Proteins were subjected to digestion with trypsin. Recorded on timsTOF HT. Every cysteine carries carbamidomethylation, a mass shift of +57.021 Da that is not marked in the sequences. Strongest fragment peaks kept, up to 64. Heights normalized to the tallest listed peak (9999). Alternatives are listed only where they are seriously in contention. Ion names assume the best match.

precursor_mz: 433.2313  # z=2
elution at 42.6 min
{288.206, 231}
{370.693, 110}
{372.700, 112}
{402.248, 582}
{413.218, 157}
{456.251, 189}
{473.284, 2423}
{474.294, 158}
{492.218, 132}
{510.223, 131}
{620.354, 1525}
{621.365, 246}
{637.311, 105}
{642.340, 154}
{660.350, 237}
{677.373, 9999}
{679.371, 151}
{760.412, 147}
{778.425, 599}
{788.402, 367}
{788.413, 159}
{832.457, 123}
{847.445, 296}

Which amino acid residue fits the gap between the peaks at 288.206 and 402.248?
The residue matching the gap of 114.042 is asparagine (N), residue mass 114.043.

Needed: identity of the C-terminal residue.
R (arginine).

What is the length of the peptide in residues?
Number of residues: 8.

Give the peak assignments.
288.206 → y2 +LR
402.248 → y3 +N
473.284 → y4 +A
620.354 → y5 +F
677.373 → y6 +G
778.425 → y7 +T
660.350 → y6-NH3
760.412 → y7-H2O

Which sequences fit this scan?
STGFANLR
Assignment confidence: 99%

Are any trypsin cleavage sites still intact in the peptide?
No missed sites.

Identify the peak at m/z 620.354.
m/z 620.354 = y5; the last 5 residues (FANLR), charge 1+.

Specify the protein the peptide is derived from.
Tail fiber protein (A0A6M4B7C7, Pseudomonas phage), residues 48 to 55.

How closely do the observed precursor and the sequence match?
Computed m/z 433.2300, giving +3.1 ppm error.